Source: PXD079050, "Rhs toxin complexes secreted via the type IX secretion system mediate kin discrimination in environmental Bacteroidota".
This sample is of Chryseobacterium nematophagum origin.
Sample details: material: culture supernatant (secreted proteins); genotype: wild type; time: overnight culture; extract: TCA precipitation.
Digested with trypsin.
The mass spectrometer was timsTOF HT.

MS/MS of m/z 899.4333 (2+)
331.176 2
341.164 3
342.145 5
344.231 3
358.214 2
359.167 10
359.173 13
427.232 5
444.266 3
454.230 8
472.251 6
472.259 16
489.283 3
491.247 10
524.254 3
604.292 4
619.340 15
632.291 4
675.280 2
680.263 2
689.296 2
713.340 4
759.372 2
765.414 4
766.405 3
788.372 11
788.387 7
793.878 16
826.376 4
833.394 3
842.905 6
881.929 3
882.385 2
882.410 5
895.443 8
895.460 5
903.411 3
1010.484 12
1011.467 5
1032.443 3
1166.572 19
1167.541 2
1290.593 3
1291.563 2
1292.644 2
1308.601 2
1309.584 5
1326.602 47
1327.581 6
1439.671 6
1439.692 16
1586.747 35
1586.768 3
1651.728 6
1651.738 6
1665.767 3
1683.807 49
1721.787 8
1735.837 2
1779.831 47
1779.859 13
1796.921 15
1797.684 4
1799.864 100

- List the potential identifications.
  NPFIC(cam)GVDEFKTQDK, 99%

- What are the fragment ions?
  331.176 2 a3
341.164 3 b3-H2O
342.145 5 b3-NH3
344.231 3 ?
358.214 2 int PFI
359.167 10 ?
359.173 13 b3
427.232 5 ?
444.266 3 ?
454.230 8 ?
472.251 6 ?
472.259 16 b4
489.283 3 ?
491.247 10 y4
524.254 3 ?
604.292 4 a5
619.340 15 y5
632.291 4 b5
675.280 2 ?
680.263 2 ?
689.296 2 b6
713.340 4 ?
759.372 2 ?
765.414 4 ?
766.405 3 y6
788.372 11 b7
788.387 7 ?
793.878 16 y13^2
826.376 4 b14^2
833.394 3 y14-H2O^2
842.905 6 ?
881.929 3 ?
882.385 2 ?
882.410 5 ?
895.443 8 ?
895.460 5 y7
903.411 3 b8
1010.484 12 y8
1011.467 5 ?
1032.443 3 b9
1166.572 19 y10
1167.541 2 ?
1290.593 3 b11-NH3
1291.563 2 ?
1292.644 2 ?
1308.601 2 y11-H2O
1309.584 5 y11-NH3
1326.602 47 y11
1327.581 6 ?
1439.671 6 ?
1439.692 16 y12
1586.747 35 y13
1586.768 3 ?
1651.728 6 ?
1651.738 6 b14
1665.767 3 y14-H2O
1683.807 49 y14
1721.787 8 ?
1735.837 2 ?
1779.831 47 ?
1779.859 13 ?
1796.921 15 ?
1797.684 4 ?
1799.864 100 ?

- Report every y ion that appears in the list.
  y4, y5, y6, y7, y8, y10, y11, y12, y13 and y14.

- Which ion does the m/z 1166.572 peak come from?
  m/z 1166.572: y10, the last 10 residues (GVDEFKTQDK), charge 1+.